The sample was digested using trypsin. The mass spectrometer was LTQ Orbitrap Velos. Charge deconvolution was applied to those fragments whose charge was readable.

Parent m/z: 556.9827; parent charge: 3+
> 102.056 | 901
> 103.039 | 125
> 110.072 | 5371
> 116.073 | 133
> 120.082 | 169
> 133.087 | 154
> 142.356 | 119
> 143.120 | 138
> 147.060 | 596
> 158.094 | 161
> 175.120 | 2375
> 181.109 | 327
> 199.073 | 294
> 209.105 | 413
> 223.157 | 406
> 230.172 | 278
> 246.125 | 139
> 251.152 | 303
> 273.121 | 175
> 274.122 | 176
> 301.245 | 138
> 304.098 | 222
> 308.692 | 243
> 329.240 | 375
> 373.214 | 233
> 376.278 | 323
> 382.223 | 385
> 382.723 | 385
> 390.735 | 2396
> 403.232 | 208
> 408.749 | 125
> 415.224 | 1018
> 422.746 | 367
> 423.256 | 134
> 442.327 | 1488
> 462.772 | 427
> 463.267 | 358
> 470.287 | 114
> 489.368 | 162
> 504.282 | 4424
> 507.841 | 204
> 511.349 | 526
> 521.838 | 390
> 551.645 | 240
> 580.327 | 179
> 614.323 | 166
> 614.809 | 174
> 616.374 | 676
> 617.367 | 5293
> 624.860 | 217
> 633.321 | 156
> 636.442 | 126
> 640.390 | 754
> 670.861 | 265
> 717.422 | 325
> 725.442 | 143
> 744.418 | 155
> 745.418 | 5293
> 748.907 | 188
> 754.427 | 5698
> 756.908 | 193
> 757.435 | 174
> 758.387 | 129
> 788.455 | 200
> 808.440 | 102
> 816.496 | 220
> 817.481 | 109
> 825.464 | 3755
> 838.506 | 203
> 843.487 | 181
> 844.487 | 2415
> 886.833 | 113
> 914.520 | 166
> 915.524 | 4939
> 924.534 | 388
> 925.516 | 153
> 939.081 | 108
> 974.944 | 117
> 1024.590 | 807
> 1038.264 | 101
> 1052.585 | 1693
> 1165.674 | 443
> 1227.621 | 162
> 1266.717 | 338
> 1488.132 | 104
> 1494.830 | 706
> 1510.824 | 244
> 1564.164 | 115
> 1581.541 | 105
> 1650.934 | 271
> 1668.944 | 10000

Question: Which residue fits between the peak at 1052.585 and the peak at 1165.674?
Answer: A gap of 113.089 fits leucine or isoleucine (L/I), residue mass 113.084.

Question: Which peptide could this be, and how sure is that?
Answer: [TMT6plex]-VIC[Propionamide]EVAHITLDR - near certain, 99%

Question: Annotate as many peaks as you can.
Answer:
- parent, 1668.944
- y6, 754.427
- immonium H, 110.072
- y5, 617.367
- b4, 745.418
- b6, 915.524
- y4, 504.282
- y7, 825.464
- b5, 844.487
- y1, 175.120
- b7, 1052.585
- b2, 442.327
- immonium E, 102.056
- a7, 1024.590
- b11, 1494.830
- b3, 616.374
- b8, 1165.674
- y8^2, 462.772
- int(AH), 209.105
- int(HI-28), 223.157
- y8, 924.534
- b1, 329.240
- b9, 1266.717
- int(AH-28), 181.109
- a4, 717.422
- int(HI), 251.152
- intact tag, 230.172
- y11^2, 670.861
- int(C[Propionamide]E), 304.098
- a5, 816.496
- b9-18^2, 624.860
- y3, 403.232
- y2-17, 273.121
- y10^2, 614.323
- y10, 1227.621
- y1-17, 158.094
- a1, 301.245
- y7-17, 808.440

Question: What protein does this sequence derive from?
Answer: Tyrosine-protein phosphatase non-receptor type substrate 1 (Sirpa, P97797), residues 227 to 238; number of other genes with the same peptide: 1.

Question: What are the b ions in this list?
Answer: b1, b2, b3, b4, b5, b6, b7, b8, b9 and b11.

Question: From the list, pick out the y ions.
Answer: y1, y3, y4, y5, y6, y7, y8, y10 and y11.

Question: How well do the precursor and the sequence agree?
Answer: The calculated m/z is 556.9817, so the error is +1.9 ppm.